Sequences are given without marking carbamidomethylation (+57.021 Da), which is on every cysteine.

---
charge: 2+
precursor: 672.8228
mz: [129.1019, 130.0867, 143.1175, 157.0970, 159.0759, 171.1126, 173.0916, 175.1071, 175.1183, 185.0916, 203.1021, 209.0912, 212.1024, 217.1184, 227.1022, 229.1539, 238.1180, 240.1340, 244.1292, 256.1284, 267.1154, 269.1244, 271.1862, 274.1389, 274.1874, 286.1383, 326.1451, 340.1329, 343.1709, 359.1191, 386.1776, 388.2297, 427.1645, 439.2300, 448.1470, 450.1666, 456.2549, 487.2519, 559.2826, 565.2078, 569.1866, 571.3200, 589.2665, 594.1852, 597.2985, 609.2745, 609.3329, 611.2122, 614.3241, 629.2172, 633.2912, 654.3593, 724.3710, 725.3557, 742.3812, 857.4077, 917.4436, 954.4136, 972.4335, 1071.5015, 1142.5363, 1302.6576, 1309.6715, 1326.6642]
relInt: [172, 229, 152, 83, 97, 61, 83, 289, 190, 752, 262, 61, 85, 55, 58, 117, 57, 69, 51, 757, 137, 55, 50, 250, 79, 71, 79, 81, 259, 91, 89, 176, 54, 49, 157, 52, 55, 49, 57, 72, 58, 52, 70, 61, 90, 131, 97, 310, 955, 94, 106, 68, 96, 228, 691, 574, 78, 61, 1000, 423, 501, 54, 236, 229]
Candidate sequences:
1. TTAVDDQPENVR (0.99)
Formula: C54H89N17O23; Calculated monoisotopic mass: 1343.6317 Da; Share of listed intensity explained: 66%; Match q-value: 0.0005; From protein: Uncharacterized protein F37A4.1 (F37A4.1, P41879); Residues: 380-391; Termini: one end was not made by the enzyme
Annotated peaks: y8 (972.4335); y5 (614.3241); b3-H2O (256.1284); b2-H2O (185.0916); y6 (742.3812); y7 (857.4077); y10 (1142.5363); y9 (1071.5015); a2 (175.1071); b2 (203.1021); b3 (274.1389); y6-NH3 (725.3557); y1 (175.1183); y3 (388.2297); internal AV-CO (143.1175); y6-H2O (724.3710); internal DDQ (359.1191); y5-NH3 (597.2985); internal TA (173.0916); y2 (274.1874); internal AVD (286.1383); internal PE-H2O (209.0912); internal AV (171.1126); internal PE (227.1022)

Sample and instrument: Biological source: Caenorhabditis elegans. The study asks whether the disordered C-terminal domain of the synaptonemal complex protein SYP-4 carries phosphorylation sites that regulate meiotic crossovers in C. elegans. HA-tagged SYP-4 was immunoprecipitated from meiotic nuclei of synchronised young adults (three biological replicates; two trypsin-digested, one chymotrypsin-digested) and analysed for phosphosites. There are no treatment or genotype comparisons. Conditions of this sample: strain: syp-4::ha(ie29); gfp::cosa-1(meIs8); genotype: HA-tagged SYP-4, GFP-tagged COSA-1; material: meiotic nuclei from germline; time: young adult (48 hours after L1); medium: peptone-enriched nematode growth medium with E. coli OP50; treatment: bait: anti-HA antibody (SYP-4::HA); extract: anti-HA immunoprecipitation, in-gel digestion. Enzymatic digestion was performed using chymotrypsin.